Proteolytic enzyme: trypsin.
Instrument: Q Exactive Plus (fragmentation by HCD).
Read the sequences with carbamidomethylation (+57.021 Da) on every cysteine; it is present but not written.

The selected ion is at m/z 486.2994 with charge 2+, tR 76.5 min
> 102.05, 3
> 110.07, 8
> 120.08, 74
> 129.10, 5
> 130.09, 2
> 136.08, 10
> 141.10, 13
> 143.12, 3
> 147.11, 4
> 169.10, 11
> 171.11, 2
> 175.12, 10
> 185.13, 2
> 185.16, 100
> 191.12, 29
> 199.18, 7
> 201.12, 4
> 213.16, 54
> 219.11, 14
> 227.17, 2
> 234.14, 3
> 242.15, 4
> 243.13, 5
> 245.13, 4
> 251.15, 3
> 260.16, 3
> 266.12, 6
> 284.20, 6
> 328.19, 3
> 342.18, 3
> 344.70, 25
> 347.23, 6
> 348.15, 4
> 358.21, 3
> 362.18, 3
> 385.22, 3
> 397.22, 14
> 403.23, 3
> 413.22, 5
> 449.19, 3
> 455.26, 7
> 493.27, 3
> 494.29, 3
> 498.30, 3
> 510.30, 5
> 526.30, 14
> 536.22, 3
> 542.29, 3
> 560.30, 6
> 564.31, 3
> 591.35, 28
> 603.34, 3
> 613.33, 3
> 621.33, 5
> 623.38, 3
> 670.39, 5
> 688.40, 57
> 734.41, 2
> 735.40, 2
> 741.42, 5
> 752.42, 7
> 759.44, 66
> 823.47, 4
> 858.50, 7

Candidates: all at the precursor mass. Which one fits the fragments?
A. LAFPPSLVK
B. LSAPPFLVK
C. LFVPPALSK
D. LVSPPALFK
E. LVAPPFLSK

E, peptide LVAPPFLSK. Matches (b and y ions) = 5 for A, 4 for B, 4 for C, 5 for D and 11 for E.

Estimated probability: 0.99
Marked peaks: 120.08 (F immonium); 129.10 (y1-H2O); 130.09 (y1-NH3); 141.10 (int. AP-CO); 143.12 (int. VA-CO); 147.11 (y1); 169.10 (int. AP); 171.11 (int. VA); 185.16 (a2); 201.12 (int. LS); 213.16 (b2); 234.14 (y2); 245.13 (int. PF); 284.20 (b3); 342.18 (int. PPF); 344.70 (y6^2); 347.23 (y3); 358.21 (int. PFL); 455.26 (int. PPFL); 494.29 (y4); 542.29 (int. PPFLS); 591.35 (y5); 670.39 (y6-H2O); 688.40 (y6); 741.42 (y7-H2O); 759.44 (y7); 858.50 (y8)